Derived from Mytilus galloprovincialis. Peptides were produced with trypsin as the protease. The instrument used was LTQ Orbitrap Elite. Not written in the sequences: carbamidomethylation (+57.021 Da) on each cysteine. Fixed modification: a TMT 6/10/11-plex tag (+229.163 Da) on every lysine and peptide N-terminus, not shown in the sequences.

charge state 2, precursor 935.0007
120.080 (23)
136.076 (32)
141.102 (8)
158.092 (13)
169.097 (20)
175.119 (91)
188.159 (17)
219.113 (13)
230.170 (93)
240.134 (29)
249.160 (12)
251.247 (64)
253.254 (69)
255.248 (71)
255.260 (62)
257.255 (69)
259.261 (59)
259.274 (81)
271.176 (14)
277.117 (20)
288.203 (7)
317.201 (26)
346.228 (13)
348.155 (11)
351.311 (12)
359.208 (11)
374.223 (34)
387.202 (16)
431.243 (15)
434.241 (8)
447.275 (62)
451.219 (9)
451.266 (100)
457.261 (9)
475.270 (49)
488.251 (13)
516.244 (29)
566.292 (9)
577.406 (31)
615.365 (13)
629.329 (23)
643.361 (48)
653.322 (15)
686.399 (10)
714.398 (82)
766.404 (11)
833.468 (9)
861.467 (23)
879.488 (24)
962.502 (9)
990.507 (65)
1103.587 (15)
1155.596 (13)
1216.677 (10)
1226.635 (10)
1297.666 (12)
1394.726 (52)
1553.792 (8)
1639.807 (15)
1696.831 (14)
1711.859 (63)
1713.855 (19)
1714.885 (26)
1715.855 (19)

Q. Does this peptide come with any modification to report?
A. No modification to report.

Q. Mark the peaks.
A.
y1	175.119
y2	288.203
y3	451.266
y4	566.292
y5	653.322
y6	766.404
y7	879.488
y9	1155.596
y10	1226.635
y11	1297.666
y12	1394.726
b1	317.201
b2	374.223
b3	475.270
b5	643.361
b6	714.398
b7	861.467
b8	990.507
b9	1103.587
b10	1216.677
y1-17	158.092
y2-17	271.176
y3-17	434.241
y7-18(2+)	431.243
b3-18	457.261
a2	346.228
a3	447.275
a5	615.365
a6	686.399
a7	833.468
int PA-28	141.102
int PA	169.097
int AF	219.113
int PAA	240.134
int FE	277.117
int AFE	348.155
int PAAF	387.202
int PAAFE	516.244
int PAAFEI	629.329
imm F	120.080
imm Y	136.076
intact tag	230.170

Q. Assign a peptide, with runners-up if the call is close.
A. SGTPAAFEILSDYIR, near certain, 99%